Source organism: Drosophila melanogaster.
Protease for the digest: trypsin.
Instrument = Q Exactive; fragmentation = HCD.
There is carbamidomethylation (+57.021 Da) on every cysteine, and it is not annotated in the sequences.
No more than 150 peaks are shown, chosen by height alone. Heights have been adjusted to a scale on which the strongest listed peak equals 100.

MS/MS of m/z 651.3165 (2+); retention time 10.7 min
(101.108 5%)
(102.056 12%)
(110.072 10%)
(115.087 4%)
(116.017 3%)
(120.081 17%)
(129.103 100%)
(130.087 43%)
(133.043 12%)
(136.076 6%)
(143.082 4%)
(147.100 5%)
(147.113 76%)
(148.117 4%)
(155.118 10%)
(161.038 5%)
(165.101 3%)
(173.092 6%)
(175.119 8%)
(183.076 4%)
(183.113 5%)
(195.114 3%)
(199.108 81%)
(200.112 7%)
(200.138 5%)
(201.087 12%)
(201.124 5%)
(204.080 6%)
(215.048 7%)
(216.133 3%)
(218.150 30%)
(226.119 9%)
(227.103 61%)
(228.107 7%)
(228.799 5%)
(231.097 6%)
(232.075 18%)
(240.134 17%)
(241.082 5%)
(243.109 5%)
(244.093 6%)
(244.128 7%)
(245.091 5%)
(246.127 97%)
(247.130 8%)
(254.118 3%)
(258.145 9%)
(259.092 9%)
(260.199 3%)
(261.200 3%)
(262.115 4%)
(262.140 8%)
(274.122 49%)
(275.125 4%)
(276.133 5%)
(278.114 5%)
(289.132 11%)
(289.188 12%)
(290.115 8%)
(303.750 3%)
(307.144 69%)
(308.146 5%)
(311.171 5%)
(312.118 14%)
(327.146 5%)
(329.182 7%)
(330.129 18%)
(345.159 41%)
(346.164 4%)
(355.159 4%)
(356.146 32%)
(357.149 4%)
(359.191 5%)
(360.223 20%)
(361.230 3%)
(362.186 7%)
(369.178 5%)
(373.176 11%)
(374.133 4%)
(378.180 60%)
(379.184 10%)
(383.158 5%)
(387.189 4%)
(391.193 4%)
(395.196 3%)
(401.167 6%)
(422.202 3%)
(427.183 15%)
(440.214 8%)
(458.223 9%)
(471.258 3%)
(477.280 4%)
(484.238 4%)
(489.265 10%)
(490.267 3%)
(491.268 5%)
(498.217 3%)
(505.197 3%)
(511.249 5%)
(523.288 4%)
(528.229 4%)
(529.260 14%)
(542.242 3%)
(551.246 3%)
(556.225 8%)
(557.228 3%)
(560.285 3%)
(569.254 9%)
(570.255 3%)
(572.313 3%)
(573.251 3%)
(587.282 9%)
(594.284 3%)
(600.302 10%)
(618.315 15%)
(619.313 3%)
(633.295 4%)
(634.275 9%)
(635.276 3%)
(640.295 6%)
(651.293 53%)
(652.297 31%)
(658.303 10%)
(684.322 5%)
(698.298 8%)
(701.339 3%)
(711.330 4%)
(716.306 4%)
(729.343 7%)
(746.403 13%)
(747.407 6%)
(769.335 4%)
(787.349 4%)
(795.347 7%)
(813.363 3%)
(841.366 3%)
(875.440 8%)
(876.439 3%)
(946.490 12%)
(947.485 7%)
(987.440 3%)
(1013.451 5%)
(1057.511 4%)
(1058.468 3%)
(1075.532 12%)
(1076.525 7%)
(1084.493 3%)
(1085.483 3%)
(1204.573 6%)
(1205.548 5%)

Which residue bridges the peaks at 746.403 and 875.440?
Difference 129.037, in line with glutamate (E) (residue mass 129.043).

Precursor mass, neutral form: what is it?
Take the m/z, subtract 1.00728, multiply what remains by 2, and you get 1300.618 Da.

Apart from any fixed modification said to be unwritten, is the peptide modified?
No, none.

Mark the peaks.
101.108 Imm-K; 102.056 Imm-E; 129.103 y1-18; 130.087 y1-17; 147.113 y1; 148.117 y1+i; 199.108 a2; 200.112 a2+i; 200.138 y2-18; 201.124 y2-17; 218.150 y2; 227.103 b2; 228.107 b2+i; 289.188 y3; 311.171 internal-AEK-18; 312.118 internal-EEA-18; 329.182 internal-AEK; 330.129 internal-EEA; 356.146 b3; 357.149 b3+i; 360.223 y4; 361.230 y4+i; 369.178 internal-EKE-18; 387.189 internal-EKE; 401.167 internal-EEAA; 427.183 b4; 458.223 internal-EAEK; 471.258 y5-18; 489.265 y5; 490.267 y5+i; 498.217 b9-18^2; 528.229 a5; 529.260 y10-18^2; 556.225 b5; 557.228 b5+i; 569.254 b11-18^2; 600.302 y6-18; 618.315 y6; 619.313 y6+i; 684.322 b6; 746.403 y7; 747.407 y7+i; 795.347 b7-18; 813.363 b7; 875.440 y8; 876.439 y8+i; 946.490 y9; 1013.451 b9; 1057.511 y10-18; 1075.532 y10; 1204.573 y11

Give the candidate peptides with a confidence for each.
  PEEAEKEEAAAK, high

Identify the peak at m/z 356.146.
At m/z 356.146 the ion is b3, which denotes the first 3 residues (PEE), charge 1+.

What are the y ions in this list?
y1, y2, y3, y4, y5, y6, y7, y8, y9, y10 and y11.